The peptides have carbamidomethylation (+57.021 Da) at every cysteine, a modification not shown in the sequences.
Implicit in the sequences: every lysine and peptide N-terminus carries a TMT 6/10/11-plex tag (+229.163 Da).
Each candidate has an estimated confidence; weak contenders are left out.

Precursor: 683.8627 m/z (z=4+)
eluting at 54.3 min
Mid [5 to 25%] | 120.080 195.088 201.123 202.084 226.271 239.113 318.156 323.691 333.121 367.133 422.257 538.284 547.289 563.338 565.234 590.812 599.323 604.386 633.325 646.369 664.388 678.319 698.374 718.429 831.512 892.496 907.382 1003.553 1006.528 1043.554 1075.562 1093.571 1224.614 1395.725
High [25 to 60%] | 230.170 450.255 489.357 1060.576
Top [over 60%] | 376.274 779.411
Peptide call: GYLTDLNSMIPTHGGDINDIK (confident)
Formula: C114[13C]8H196N28[15N]2O38S
Calculated monoisotopic mass: 2731.4257 Da
Matched intensity: 87%
Backbone bonds with an ion: 17 of 20
Source protein: Pre-mRNA-processing factor 6 (PRPF6, O94906)
Protein's organism: Homo sapiens
Observed mass: 2731.422 Da
Order not fixed by the main ion series: G1-Y2, P11-T12, G15-D16
What each peak is: 195.088 -> int HG, 202.084 -> int NS, 230.170 -> tag ion, 239.113 -> int TH, 333.121 -> int NSM, 367.133 -> int HGGD, 376.274 -> y_1, 422.257 -> a_2, 450.255 -> b_2, 489.357 -> y_2, 547.289 -> y_13 3+, 563.338 -> b_3, 565.234 -> int PTHGGD, 590.812 -> y_9-NH3 2+, 599.323 -> y_9 2+, 604.386 -> y_3, 646.369 -> b_4-H2O, 664.388 -> b_4, 698.374 -> y_11 2+, 718.429 -> y_4, 779.411 -> b_5, 831.512 -> y_5, 892.496 -> b_6, 1003.553 -> y_7, 1006.528 -> b_7, 1043.554 -> y_8-NH3, 1060.576 -> y_8, 1075.562 -> b_8-H2O, 1093.571 -> b_8, 1224.614 -> b_9, 1395.725 -> y_11

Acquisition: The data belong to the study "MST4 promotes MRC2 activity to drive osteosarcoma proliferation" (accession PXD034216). The sample was prepared from Homo sapiens. Recorded for this sample: strain: SaOS-2; material: osteosarcoma cells; tmt mix: MST4 overexpression and empty vector control, three replicates each. Proteins were subjected to digestion with trypsin. Fragmentation by HCD; spectra measured on Orbitrap Fusion.